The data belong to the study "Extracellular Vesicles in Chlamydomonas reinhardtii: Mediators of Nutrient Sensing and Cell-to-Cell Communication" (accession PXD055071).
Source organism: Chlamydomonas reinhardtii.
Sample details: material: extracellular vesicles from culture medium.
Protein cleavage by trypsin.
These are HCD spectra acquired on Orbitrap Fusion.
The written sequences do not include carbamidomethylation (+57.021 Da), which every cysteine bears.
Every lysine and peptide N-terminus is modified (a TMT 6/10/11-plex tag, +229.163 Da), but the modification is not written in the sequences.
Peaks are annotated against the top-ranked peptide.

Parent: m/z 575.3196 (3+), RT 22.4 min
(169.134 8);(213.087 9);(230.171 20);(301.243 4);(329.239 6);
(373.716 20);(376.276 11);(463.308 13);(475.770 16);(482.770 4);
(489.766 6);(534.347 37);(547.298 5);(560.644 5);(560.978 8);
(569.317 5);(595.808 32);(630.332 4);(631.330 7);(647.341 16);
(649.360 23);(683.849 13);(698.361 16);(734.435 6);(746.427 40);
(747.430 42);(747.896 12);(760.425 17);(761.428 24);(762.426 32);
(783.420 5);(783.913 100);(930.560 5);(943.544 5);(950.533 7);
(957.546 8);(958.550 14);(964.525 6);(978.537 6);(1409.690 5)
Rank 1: unidentified
Neutral mass: 1722.937 Da